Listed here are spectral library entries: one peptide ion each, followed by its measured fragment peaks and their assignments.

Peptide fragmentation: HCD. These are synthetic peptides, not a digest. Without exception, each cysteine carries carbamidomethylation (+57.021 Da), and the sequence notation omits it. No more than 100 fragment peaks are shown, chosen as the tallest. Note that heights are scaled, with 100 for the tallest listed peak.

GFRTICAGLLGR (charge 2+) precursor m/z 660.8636
* MZ=100.050|INT=5
* MZ=110.071|INT=8
* MZ=112.087|INT=22 "Imm-R-17"
* MZ=113.070|INT=5
* MZ=115.087|INT=21
* MZ=116.070|INT=7
* MZ=120.081|INT=33 "Imm-F"
* MZ=129.102|INT=30
* MZ=130.087|INT=10
* MZ=133.043|INT=7 "Imm-C(cam)"
* MZ=136.075|INT=9
* MZ=147.113|INT=17
* MZ=157.108|INT=5 "y1-18"
* MZ=158.092|INT=28 "y1-17"
* MZ=159.091|INT=13
* MZ=171.113|INT=7 "GL internal"
* MZ=172.108|INT=8
* MZ=175.119|INT=65 "y1"
* MZ=177.102|INT=68 "a2"
* MZ=187.144|INT=8 "TI-28 internal"
* MZ=198.087|INT=5
* MZ=199.107|INT=4
* MZ=199.180|INT=4
* MZ=205.097|INT=27 "b2"
* MZ=209.093|INT=6
* MZ=213.133|INT=6
* MZ=215.114|INT=27 "y2-17"
* MZ=215.140|INT=5 "TI internal"
* MZ=223.110|INT=5
* MZ=232.140|INT=20 "y2"
* MZ=241.129|INT=10
* MZ=251.149|INT=5
* MZ=255.109|INT=7
* MZ=272.135|INT=6
* MZ=274.120|INT=5 "IC internal"
* MZ=287.150|INT=13
* MZ=289.096|INT=9 "CAG internal"
* MZ=296.158|INT=4
* MZ=328.197|INT=19 "y3-17"
* MZ=333.199|INT=9 "a3"
* MZ=344.172|INT=16 "b3-17"
* MZ=345.223|INT=15 "y3"
* MZ=361.198|INT=27 "b3"
* MZ=368.191|INT=8
* MZ=374.182|INT=5
* MZ=379.209|INT=5
* MZ=401.191|INT=5
* MZ=402.175|INT=12
* MZ=417.226|INT=6
* MZ=418.217|INT=8
* MZ=420.224|INT=8
* MZ=427.209|INT=20
* MZ=432.214|INT=7 "b8^2"
* MZ=434.249|INT=7 "a4"
* MZ=445.220|INT=16 "b4-17"
* MZ=458.308|INT=7 "y4"
* MZ=462.244|INT=7 "b4"
* MZ=470.307|INT=9
* MZ=497.318|INT=7
* MZ=498.302|INT=19 "y5-17"
* MZ=512.300|INT=5
* MZ=515.332|INT=20 "y5"
* MZ=518.346|INT=6
* MZ=540.292|INT=7
* MZ=547.333|INT=5 "a5"
* MZ=550.306|INT=26 "y10-17^2"
* MZ=558.820|INT=10 "y10^2"
* MZ=575.328|INT=7 "b5"
* MZ=586.367|INT=39 "y6"
* MZ=598.302|INT=5
* MZ=615.354|INT=8
* MZ=621.837|INT=5
* MZ=632.349|INT=5 "y11^2"
* MZ=633.372|INT=48
* MZ=638.851|INT=27
* MZ=643.346|INT=50
* MZ=644.338|INT=4
* MZ=651.858|INT=25 "precursor-18^2"
* MZ=729.374|INT=6 "y7-17"
* MZ=735.356|INT=5 "b6"
* MZ=746.397|INT=100 "y7"
* MZ=778.392|INT=10
* MZ=806.398|INT=8 "b7"
* MZ=835.421|INT=10 "a8"
* MZ=859.483|INT=56 "y8"
* MZ=863.420|INT=62 "b8"
* MZ=916.506|INT=9
* MZ=931.494|INT=5
* MZ=942.509|INT=9 "y9-18"
* MZ=948.508|INT=54 "a9"
* MZ=960.528|INT=96 "y9"
* MZ=976.503|INT=52 "b9"
* MZ=1061.593|INT=28 "a10"
* MZ=1089.576|INT=12 "b10"
* MZ=1090.595|INT=6
* MZ=1099.612|INT=25 "y10-17"
* MZ=1100.598|INT=11
* MZ=1118.613|INT=15 "a11"
* MZ=1146.603|INT=16 "b11"
* MZ=1164.621|INT=22
Est. probability: 0.99

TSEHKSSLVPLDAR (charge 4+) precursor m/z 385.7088
* MZ=110.071|INT=11 "Imm-H"
* MZ=120.081|INT=10
* MZ=129.102|INT=15
* MZ=130.086|INT=5
* MZ=136.076|INT=5
* MZ=143.118|INT=3
* MZ=147.113|INT=10
* MZ=155.117|INT=4
* MZ=157.133|INT=31
* MZ=158.092|INT=7 "y1-17"
* MZ=161.092|INT=8 "a2"
* MZ=169.134|INT=4 "VP-28 internal"
* MZ=171.112|INT=5
* MZ=173.128|INT=7 "SL-28 internal"
* MZ=175.119|INT=18 "y1"
* MZ=183.149|INT=15 "PL-28 internal"
* MZ=185.128|INT=11
* MZ=185.164|INT=5
* MZ=189.087|INT=13 "b2"
* MZ=197.128|INT=4 "VP internal"
* MZ=199.180|INT=12
* MZ=201.124|INT=7 "SL internal"
* MZ=211.144|INT=4 "PL internal"
* MZ=227.175|INT=6
* MZ=244.093|INT=5
* MZ=245.114|INT=27
* MZ=246.156|INT=93 "y2"
* MZ=267.109|INT=3 "EH internal"
* MZ=281.484|INT=3
* MZ=286.164|INT=64 "y5^2"
* MZ=288.203|INT=3
* MZ=299.501|INT=15
* MZ=301.115|INT=11
* MZ=314.506|INT=12
* MZ=315.202|INT=4
* MZ=325.926|INT=4
* MZ=326.171|INT=5 "PLD internal"
* MZ=344.156|INT=4 "y3-17"
* MZ=361.183|INT=100 "y3"
* MZ=367.122|INT=3
* MZ=371.199|INT=27
* MZ=376.189|INT=11
* MZ=376.696|INT=3
* MZ=376.761|INT=11
* MZ=377.259|INT=17
* MZ=377.751|INT=6
* MZ=392.204|INT=4
* MZ=397.196|INT=7
* MZ=400.256|INT=10
* MZ=406.200|INT=13
* MZ=412.716|INT=12
* MZ=417.710|INT=5
* MZ=420.734|INT=6
* MZ=421.722|INT=26
* MZ=426.715|INT=17 "b8-18^2"
* MZ=428.767|INT=4
* MZ=435.720|INT=35 "b8^2"
* MZ=440.232|INT=4
* MZ=444.256|INT=5
* MZ=446.252|INT=3
* MZ=449.246|INT=5
* MZ=453.241|INT=4
* MZ=453.740|INT=6
* MZ=455.188|INT=5 "b4"
* MZ=455.751|INT=4
* MZ=461.244|INT=5
* MZ=462.251|INT=13
* MZ=470.251|INT=8
* MZ=471.255|INT=71
* MZ=474.268|INT=40 "y4"
* MZ=475.247|INT=12
* MZ=475.740|INT=5
* MZ=476.247|INT=15 "b9-18^2"
* MZ=477.768|INT=5
* MZ=482.238|INT=3 "SEHK internal"
* MZ=484.244|INT=15
* MZ=485.253|INT=50 "b9^2"
* MZ=486.280|INT=42
* MZ=519.787|INT=6
* MZ=525.341|INT=27
* MZ=527.803|INT=3
* MZ=528.313|INT=8
* MZ=533.782|INT=6 "b10^2"
* MZ=542.823|INT=12
* MZ=543.325|INT=36 "y10^2"
* MZ=553.308|INT=5 "y5-18"
* MZ=559.317|INT=4
* MZ=571.321|INT=70 "y5"
* MZ=571.426|INT=3
* MZ=587.314|INT=5
* MZ=641.437|INT=4
* MZ=658.364|INT=5
* MZ=664.343|INT=4
* MZ=682.353|INT=5
* MZ=728.464|INT=8
* MZ=757.348|INT=5 "b7"
* MZ=769.386|INT=8
* MZ=852.423|INT=5 "b8-18"
* MZ=870.431|INT=10 "b8"
* MZ=967.486|INT=4
Est. probability: 0.99